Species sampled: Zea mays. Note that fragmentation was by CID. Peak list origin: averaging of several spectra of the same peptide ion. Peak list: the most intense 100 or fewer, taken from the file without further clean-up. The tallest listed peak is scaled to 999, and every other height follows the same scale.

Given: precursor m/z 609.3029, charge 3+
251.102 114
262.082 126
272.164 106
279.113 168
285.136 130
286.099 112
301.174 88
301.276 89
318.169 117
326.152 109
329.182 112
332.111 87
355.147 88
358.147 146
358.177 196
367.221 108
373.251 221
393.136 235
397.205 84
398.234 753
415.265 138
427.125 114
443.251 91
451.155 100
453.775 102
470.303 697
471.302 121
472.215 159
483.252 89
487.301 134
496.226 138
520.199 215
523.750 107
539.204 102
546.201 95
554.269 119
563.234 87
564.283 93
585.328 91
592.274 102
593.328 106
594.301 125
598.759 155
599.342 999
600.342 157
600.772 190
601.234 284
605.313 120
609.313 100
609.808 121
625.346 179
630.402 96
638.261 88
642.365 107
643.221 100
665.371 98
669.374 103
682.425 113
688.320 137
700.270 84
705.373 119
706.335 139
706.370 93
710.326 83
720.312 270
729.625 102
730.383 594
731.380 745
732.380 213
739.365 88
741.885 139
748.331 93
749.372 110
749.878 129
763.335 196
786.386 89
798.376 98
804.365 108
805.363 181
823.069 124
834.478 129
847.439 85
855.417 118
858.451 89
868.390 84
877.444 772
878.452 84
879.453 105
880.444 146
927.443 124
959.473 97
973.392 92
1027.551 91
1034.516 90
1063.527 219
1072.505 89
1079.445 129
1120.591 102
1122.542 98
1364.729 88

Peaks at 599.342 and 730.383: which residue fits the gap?
Taking the difference yields 131.041, in agreement with methionine (M), residue mass 131.040.

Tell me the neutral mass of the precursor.
Taking the proton mass 1.00728 off the m/z and then multiplying by 3 gives 1824.887 Da.

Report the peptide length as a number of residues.
The peptide is 15 residues long.

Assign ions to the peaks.
373.25,y3
393.14,int DYN
470.30,y4
471.30,y4 isotope
523.75,y8-17^2+
599.34,y5
600.34,y5 isotope
688.32,b6-18
706.34,b6
730.38,y6
763.34,b7
804.37,y13-18^2+
877.44,y7
878.45,y7 isotope
1063.53,y8
1079.45,b9-17

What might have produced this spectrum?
{"SIDYNLGWFMEPVVR": 0.99}

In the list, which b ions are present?
b6 and b7.